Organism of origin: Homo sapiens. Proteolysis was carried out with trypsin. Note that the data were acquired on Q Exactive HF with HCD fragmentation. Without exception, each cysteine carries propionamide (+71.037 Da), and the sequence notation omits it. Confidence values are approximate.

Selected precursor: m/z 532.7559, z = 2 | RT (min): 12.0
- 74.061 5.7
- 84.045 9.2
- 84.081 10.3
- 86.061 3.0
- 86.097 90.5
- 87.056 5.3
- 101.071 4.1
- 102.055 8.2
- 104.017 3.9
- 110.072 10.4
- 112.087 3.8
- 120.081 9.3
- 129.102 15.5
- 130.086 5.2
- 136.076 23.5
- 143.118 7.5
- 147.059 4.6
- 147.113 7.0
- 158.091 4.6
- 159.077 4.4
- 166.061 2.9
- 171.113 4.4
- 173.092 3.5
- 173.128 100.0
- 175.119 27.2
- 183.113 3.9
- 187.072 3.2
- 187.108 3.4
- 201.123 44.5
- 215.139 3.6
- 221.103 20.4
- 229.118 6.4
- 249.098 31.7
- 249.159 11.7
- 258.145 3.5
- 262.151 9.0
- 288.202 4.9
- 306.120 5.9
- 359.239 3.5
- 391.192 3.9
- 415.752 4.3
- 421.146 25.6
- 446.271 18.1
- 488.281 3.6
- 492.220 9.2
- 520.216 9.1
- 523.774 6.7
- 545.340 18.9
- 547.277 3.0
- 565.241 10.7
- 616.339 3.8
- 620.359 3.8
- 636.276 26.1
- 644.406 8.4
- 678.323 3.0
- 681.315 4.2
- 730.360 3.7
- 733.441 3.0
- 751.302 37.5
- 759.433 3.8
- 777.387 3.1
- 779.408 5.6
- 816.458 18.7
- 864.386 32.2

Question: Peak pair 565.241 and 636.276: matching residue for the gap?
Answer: The observed gap, 71.035, agrees with the residue mass of alanine (A), 71.037.

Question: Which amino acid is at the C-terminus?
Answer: R, arginine.

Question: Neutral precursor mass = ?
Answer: Neutral mass = 2 × (m/z − 1.00728) = 1063.497 Da.

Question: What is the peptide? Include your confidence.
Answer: SLLDACESR (confidence 99%)

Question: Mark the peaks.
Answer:
a2+: 173.128
imm L/I: 86.097
b2+: 201.123
y6+: 751.302
y7+: 864.386
y1+: 175.119
y5+: 636.276
y4+: 565.241
imm E-H2O: 84.045
y2+: 262.151
imm E: 102.055
LD internal: 229.118
y1-NH3+: 158.091
DA-CO internal: 159.077
y3+: 391.192
b2-H2O+: 183.113
imm R-NH3: 112.087
DA internal: 187.072